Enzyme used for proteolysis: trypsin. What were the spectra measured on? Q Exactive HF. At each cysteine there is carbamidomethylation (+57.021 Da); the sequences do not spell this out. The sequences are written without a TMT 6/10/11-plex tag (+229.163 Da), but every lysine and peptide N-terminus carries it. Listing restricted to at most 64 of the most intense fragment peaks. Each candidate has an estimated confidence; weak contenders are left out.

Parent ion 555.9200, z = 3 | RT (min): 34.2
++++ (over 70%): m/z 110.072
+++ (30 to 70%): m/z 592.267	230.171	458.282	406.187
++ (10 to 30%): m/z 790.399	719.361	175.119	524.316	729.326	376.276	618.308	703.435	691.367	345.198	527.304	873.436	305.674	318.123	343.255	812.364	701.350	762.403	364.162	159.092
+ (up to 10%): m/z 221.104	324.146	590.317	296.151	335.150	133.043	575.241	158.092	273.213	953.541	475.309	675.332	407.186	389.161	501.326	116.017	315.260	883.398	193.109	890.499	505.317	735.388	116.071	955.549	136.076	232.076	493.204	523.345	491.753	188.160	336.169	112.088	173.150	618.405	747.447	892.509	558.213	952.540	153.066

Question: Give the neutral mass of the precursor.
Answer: The value is 1664.738 Da, the product of (m/z − 1.00728) and 3.

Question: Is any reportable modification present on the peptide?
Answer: Yes, it carries oxidation on M6.

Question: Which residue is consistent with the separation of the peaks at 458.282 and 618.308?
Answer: Delta = 160.026; match: cysteine (C) with carbamidomethylation (residue mass 160.031).

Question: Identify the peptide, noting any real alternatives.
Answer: LDCTAM(ox)HWACR
P(correct): 0.90

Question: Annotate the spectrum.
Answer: 110.07 [imm. H] | 112.09 [imm. R-NH3] | 133.04 [imm. C(cam)] | 158.09 [y1-NH3] | 159.09 [imm. W] | 175.12 [y1] | 230.17 [whole tag] | 232.08 [int AC] | 296.15 [int HW-CO] | 315.26 [a1] | 318.12 [y2-NH3] | 324.15 [int HW] | 335.15 [y2] | 343.26 [b1] | 389.16 [y3-NH3] | 406.19 [y3] | 458.28 [b2] | 575.24 [y4-NH3] | 590.32 [a3] | 592.27 [y4] | 618.31 [b3] | 691.37 [a4] | 701.35 [b4-H2O] | 719.36 [b4] | 729.33 [y5] | 762.40 [a5] | 790.40 [b5] | 812.36 [y6-CH4SO] | 873.44 [b6-CH4SO] | 883.40 [y7-CH4SO]

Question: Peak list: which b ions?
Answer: b1, b2, b3, b4 and b5.

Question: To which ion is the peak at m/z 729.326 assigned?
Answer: m/z 729.326 is labelled y5, which refers to the last 5 residues (HWACR), charge 1+.

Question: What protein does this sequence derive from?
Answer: Ankyrin repeat domain-containing protein 2 (Ankrd2, Q9WV06), residues 182 to 192.